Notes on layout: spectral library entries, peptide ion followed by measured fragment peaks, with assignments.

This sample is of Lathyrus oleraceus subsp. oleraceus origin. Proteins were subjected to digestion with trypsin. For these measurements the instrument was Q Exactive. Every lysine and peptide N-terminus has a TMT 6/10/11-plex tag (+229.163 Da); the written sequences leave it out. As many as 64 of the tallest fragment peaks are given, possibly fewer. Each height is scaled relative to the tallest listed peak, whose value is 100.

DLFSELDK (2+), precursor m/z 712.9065
110.071 ... 3
112.087 ... 1
120.081 ... 6 (immonium F)
136.076 ... 4
158.092 ... 2
173.149 ... 4
175.119 ... 7
186.153 ... 5
188.160 ... 2
199.071 ... 2
216.098 ... 4
217.082 ... 2
228.154 ... 3
230.077 ... 2
230.170 ... 43 (whole tag)
245.077 ... 1
247.197 ... 2
248.181 ... 3
253.247 ... 100
255.250 ... 69
257.261 ... 40
259.267 ... 27
273.212 ... 9
286.151 ... 2
294.142 ... 4
313.244 ... 4
316.218 ... 2
344.213 ... 6
345.197 ... 40 (b1+)
351.311 ... 2
376.275 ... 30 (y1+)
430.286 ... 10 (a2+)
443.281 ... 2
458.281 ... 18 (b2+)
463.286 ... 3
491.277 ... 2
491.304 ... 4 (y2+)
542.350 ... 2
577.353 ... 6 (a3+)
604.389 ... 5 (y3+)
605.348 ... 13 (b3+)
617.349 ... 3
631.352 ... 3
664.387 ... 2 (a4+)
674.373 ... 2 (b4-H2O+)
692.380 ... 7 (b4+)
731.394 ... 7
733.430 ... 3 (y4+)
744.441 ... 2
793.430 ... 5 (a5+)
803.414 ... 3 (b5-H2O+)
816.483 ... 4
820.462 ... 6 (y5+)
821.420 ... 10 (b5+)
934.511 ... 2 (b6+)
967.527 ... 3 (y6+)
999.486 ... 2
1049.535 ... 9 (b7+)
1080.612 ... 3 (y7+)
1266.677 ... 2
1267.684 ... 5
1269.692 ... 5
1270.686 ... 7
1424.805 ... 18 (p+)
Conf.: 99%

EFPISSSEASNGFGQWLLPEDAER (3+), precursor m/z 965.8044
120.081 ... 19 (immonium F)
158.092 ... 5 (y1-NH3+)
172.071 ... 5 (int NG)
175.119 ... 34 (y1+)
177.102 ... 5
184.097 ... 8
186.087 ... 8 (int GQ)
199.071 ... 5
199.108 ... 5 (int PE-CO)
226.082 ... 4
227.102 ... 7 (int PE)
230.170 ... 33 (whole tag)
253.248 ... 43
255.252 ... 33
257.260 ... 25
259.103 ... 13 (int SNG)
259.269 ... 15
270.110 ... 6
272.175 ... 6 (int WL-CO)
287.137 ... 5 (y2-NH3+)
300.168 ... 4 (int WL)
316.114 ... 5 (int EDA)
317.175 ... 26
331.217 ... 12 (a1+)
342.129 ... 16 (int PED)
346.183 ... 5
359.212 ... 35 (b1+)
361.150 ... 5
372.166 ... 6 (int GQW)
375.198 ... 46 (y3+)
376.275 ... 14
401.166 ... 5
413.166 ... 6 (int PEDA)
471.251 ... 5
478.286 ... 12 (a2+)
490.226 ... 14 (y4+)
506.281 ... 58 (b2+)
542.208 ... 7 (int PEDAE)
592.331 ... 6
603.333 ... 29 (b3+)
659.393 ... 8
688.424 ... 13 (a4+)
699.294 ... 8 (y6-NH3+)
716.321 ... 100 (y6+)
716.416 ... 46 (b4+)
785.439 ... 9 (b5-H2O+)
803.452 ... 31 (b5+)
819.442 ... 12
822.419 ... 11
829.403 ... 31 (y7+)
872.477 ... 4 (b6-H2O+)
890.481 ... 9 (b6+)
942.487 ... 21 (y8+)
959.504 ... 6 (b7-H2O+)
977.511 ... 5 (b7+)
1007.437 ... 6
1051.524 ... 5
1078.561 ... 7 (a8+)
1106.553 ... 21 (b8+)
1128.572 ... 12 (y9+)
1177.590 ... 8 (b9+)
1274.655 ... 10
1313.654 ... 8 (y11+)
1435.686 ... 20 (b12+)
Conf.: 99%

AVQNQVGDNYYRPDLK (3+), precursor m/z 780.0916
110.071 ... 4
114.924 ... 1
115.087 ... 2
120.081 ... 3
121.398 ... 2
136.076 ... 11 (immonium Y)
138.055 ... 2
159.353 ... 2
163.423 ... 2
173.150 ... 3
175.119 ... 5
176.159 ... 6
186.153 ... 4
188.160 ... 6
202.946 ... 2
217.065 ... 2
217.764 ... 2
226.082 ... 4
227.102 ... 3
230.170 ... 67 (whole tag)
247.197 ... 4
249.802 ... 3
253.248 ... 100
255.255 ... 100
259.269 ... 88
273.213 ... 8 (a1+)
301.207 ... 15 (b1+)
301.244 ... 3
323.850 ... 2
331.219 ... 4
350.063 ... 3
350.137 ... 3
372.281 ... 4 (a2+)
373.513 ... 3
376.275 ... 11 (y1+)
400.276 ... 10 (b2+)
402.220 ... 7
419.203 ... 4
423.645 ... 3
489.360 ... 9 (y2+)
502.296 ... 5 (y6-NH3++)
528.334 ... 8 (b3+)
552.309 ... 5
607.472 ... 4
642.377 ... 6 (b4+)
649.362 ... 8 (y8++)
701.442 ... 10 (y4+)
754.835 ... 5
771.439 ... 6
809.353 ... 7
864.590 ... 5
921.829 ... 5
963.509 ... 5
1234.875 ... 6
1254.144 ... 5
1355.525 ... 6
1688.853 ... 7
1690.896 ... 7
Conf.: 99%

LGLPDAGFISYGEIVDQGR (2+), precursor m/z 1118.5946
110.071 ... 6
112.087 ... 3 (immonium R-NH3)
116.071 ... 3
120.081 ... 10 (immonium F)
136.076 ... 5 (immonium Y)
158.092 ... 9 (y1-NH3+)
173.150 ... 7
175.119 ... 18 (y1+)
185.093 ... 5 (int PD-CO)
186.153 ... 7
187.071 ... 4 (int DA)
188.160 ... 4
213.087 ... 8 (int PD)
230.170 ... 85 (whole tag)
244.093 ... 4 (int DQ)
253.247 ... 54
255.253 ... 51
257.260 ... 38
259.268 ... 24
282.156 ... 3
284.124 ... 5 (int PDA)
308.123 ... 4 (int SYG)
315.259 ... 25 (a1+)
325.162 ... 7
326.146 ... 4
341.146 ... 8 (int PDAG)
342.188 ... 6 (y3-H2O+)
343.173 ... 9 (y3-NH3+)
343.254 ... 38 (b1+)
350.134 ... 4 (int YGE)
356.285 ... 5
360.198 ... 76 (y3+)
372.280 ... 6 (a2+)
376.275 ... 3
400.275 ... 100 (b2+)
458.199 ... 3 (y4-NH3+)
460.219 ... 9
475.225 ... 6 (y4+)
485.364 ... 53 (a3+)
488.214 ... 8 (int PDAGF)
513.359 ... 43 (b3+)
574.297 ... 5 (y5+)
687.383 ... 7 (y6+)
725.439 ... 29 (b5+)
853.501 ... 17 (b7+)
864.998 ... 3
873.441 ... 6 (y8+)
972.568 ... 6 (a8+)
1000.566 ... 13 (b8+)
1041.711 ... 3
1101.191 ... 3
1113.656 ... 3 (b9+)
1123.536 ... 9 (y10+)
1133.564 ... 3
1305.054 ... 4
1318.251 ... 4
1441.709 ... 6
1511.748 ... 19 (y14+)
1528.911 ... 4
1574.805 ... 4
1583.850 ... 3
1723.822 ... 13 (y16+)
1881.231 ... 4
1985.172 ... 6
Conf.: 99%

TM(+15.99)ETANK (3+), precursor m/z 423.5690
110.072 ... 7
145.097 ... 5
150.055 ... 7
165.621 ... 5
167.082 ... 17
168.066 ... 6
173.150 ... 6
185.092 ... 11
193.634 ... 6
195.077 ... 7
207.631 ... 10
213.087 ... 10
230.170 ... 100 (whole tag)
230.625 ... 5
247.197 ... 5
251.248 ... 70
253.245 ... 41
255.260 ... 41
258.155 ... 5
259.265 ... 78
287.192 ... 13
295.661 ... 5
303.223 ... 13 (a1+)
313.207 ... 12
313.244 ... 17
331.218 ... 73 (b1+)
342.235 ... 10
348.245 ... 6
351.312 ... 6
368.249 ... 8
370.229 ... 6
376.276 ... 62 (y1+)
385.276 ... 9
386.260 ... 20
396.245 ... 7
414.255 ... 44 (b2-CH4SO+)
431.282 ... 39
460.243 ... 6 (b2-H2O+)
473.293 ... 28 (y2-NH3+)
478.254 ... 72 (b2+)
487.308 ... 6
490.319 ... 85 (y2+)
497.292 ... 6
499.270 ... 6
501.288 ... 8
515.303 ... 26
525.289 ... 11
543.298 ... 45 (b3-CH4SO+)
554.313 ... 5
561.356 ... 44 (y3+)
579.302 ... 20 (a3+)
580.328 ... 15
598.338 ... 26
607.296 ... 29 (b3+)
608.324 ... 14
616.350 ... 14
626.336 ... 45
644.346 ... 15 (b4-CH4SO+)
662.337 ... 11
664.316 ... 5
672.322 ... 5
690.332 ... 18 (b4-H2O+)
708.344 ... 13 (b4+)
733.376 ... 9
Conf.: 99%